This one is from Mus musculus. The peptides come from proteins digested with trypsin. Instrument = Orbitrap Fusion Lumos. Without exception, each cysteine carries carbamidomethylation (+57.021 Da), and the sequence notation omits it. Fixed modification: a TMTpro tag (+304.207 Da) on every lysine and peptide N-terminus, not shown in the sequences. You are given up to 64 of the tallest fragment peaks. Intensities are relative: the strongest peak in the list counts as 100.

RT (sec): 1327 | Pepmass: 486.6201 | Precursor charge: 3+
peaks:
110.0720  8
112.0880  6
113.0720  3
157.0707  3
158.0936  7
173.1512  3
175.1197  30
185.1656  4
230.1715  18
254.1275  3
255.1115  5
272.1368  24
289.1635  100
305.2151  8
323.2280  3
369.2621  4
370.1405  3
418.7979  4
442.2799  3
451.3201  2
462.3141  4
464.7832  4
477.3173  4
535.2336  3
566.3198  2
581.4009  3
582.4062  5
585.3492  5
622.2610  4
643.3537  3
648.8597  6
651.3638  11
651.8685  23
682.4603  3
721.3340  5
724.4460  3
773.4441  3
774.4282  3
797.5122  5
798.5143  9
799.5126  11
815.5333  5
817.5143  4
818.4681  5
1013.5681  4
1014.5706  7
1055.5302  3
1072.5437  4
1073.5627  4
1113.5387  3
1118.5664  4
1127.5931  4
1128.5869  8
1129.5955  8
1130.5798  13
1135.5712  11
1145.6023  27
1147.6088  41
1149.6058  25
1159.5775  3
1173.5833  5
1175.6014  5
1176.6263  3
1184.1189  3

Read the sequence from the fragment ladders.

The precursor sits at m/z 486.6201 with charge 3+, so the neutral mass is 1456.838 Da.

y ions read from the C-terminal end; the starting point is water plus a proton (19.018):
y1 175.1197: +156.1019 = R
y2 289.1635: +114.0438 = N
y4 535.2336: +246.0701 = possibly D + M (order not shown)
y5 622.2610: +87.0274 = S
y6 721.3340: +99.0730 = V
Gap between the last y ion and the whole peptide (MH+): 736.51 = K(+304.21) with the terminal +304.21

Sequence with mass gaps: KVS<gap 246.0701>NR.

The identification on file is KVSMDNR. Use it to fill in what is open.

The gap of 246.0701 is MD, calculated 246.067.
Calculated mass 1456.832 Da; observed 1456.838 Da.

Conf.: high
Explained peaks: Imm-R-NH3 (112.0880), y1-NH3 (158.0936), y1 (175.1197), y2-NH3 (272.1368), y2 (289.1635), intact tag (305.2151), b1++ (369.2621), b2++ (418.7979), b3++ (462.3141), y4 (535.2336), b5++ (585.3492), y5 (622.2610), y6 (721.3340)